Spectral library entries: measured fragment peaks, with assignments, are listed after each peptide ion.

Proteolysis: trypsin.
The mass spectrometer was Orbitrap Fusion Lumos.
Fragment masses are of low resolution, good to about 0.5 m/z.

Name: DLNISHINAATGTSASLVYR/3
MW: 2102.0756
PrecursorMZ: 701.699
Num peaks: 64
110.13 135 immonium H
130.04 97
131.13 83
136.11 75 immonium Y
159.06 87
171.05 83
175.16 160 y1
200.13 106
201.13 999 a2
202.12 107
225.16 169
227.12 66
228.17 170
229.10 242 b2
230.15 76
242.14 84
243.13 140
246.21 81
267.13 160
295.10 87
299.21 65
321.17 120 y2-NH3
338.13 264 y2
339.16 80
343.14 287 b3
344.12 83
408.32 110
428.21 70 a4
437.23 261 y3
438.20 107
452.24 177
453.24 75
454.31 73
468.14 92
489.93 188 b9²⁺
523.17 136
524.19 84
550.28 208 y4
551.27 86 y4+i
565.27 77
567.16 103
576.36 69
595.51 98
637.32 630 y5
638.32 348 y5+i
663.24 88 b6-NH3
680.35 205 b6
681.27 76 b6+i
708.40 483 y6
709.34 253 y6+i
750.31 137
793.45 180 b7
794.36 123
795.34 531 y7
796.37 325 y7+i
896.44 165 y8
897.43 128
907.40 161 b8
908.41 102 b8+i
935.39 81
936.45 100 y9-NH3
953.52 141 y9
954.42 109 y9+i
978.43 67 b9
Probability: 99%

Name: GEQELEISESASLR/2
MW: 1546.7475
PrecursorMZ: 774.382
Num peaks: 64
101.10 101
129.13 388
130.13 62
147.17 84
157.09 717 y1-H2O
158.05 94
159.03 71
175.10 102 y1
183.09 142
185.19 126
186.14 75
187.14 191 b2
215.14 68
226.11 55
228.18 999
229.14 179
240.09 78
241.09 70
242.14 76
243.10 132
244.22 54
258.07 212
261.15 154
285.16 126
288.15 121 y2
299.13 95
313.15 81
315.25 153 b3
354.19 105
362.17 228
371.27 107
383.20 212
384.25 119
401.22 113
402.20 105
426.21 74 b4-H2O
442.26 66
444.25 214 b4
461.24 119
487.25 76 y9-H2O²⁺
496.24 88 y9²⁺
497.30 142
514.27 121
515.30 129 y5-H2O
533.25 144 y5
548.23 169
549.34 139
557.33 63 b5
566.70 59
588.32 62
619.28 217
620.35 104
662.26 133 y6
672.29 78
720.36 218
721.32 190
749.38 609 y7
756.27 82
833.45 87
834.35 100
862.48 476 y8
920.39 98
921.45 165
991.48 98 y9
Probability: 99%

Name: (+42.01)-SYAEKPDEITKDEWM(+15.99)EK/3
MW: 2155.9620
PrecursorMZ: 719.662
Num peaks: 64
129.17 846 y1-H2O
130.18 236
136.09 999 immonium Y
147.08 117 y1
166.16 111
197.10 60
201.23 93
207.09 141
213.17 95
230.18 189
233.04 71
235.11 106
240.09 263
258.13 95 y2-H2O
275.10 625 b2-H2O
276.18 125 y2
293.12 231 b2
342.22 276
343.36 74
346.04 69 b3-H2O
359.22 61
364.19 481 b3
365.07 64 b3+i
376.11 80
391.19 107
423.17 172 y3
427.15 93 y6²⁺
441.27 64
455.19 70
459.24 72
470.24 67
491.36 88 y7²⁺
493.14 132 b4
502.12 89
541.76 94 y8²⁺
565.40 68
583.25 137
599.19 98
609.18 122 y4
622.32 85
655.09 93
656.16 78
676.69 87 y16³⁺
698.38 234
702.36 93
705.06 102
713.84 150 precursor-H2O³⁺
736.94 366
738.22 100 y5
768.97 474 y12²⁺
774.94 78 b13²⁺
783.41 71
789.26 303
833.17 238
853.28 325 y6
865.36 106
874.72 78
885.23 68
888.37 116
890.25 68
900.97 271
917.31 88
923.81 60
962.29 87 b8
Probability: 99%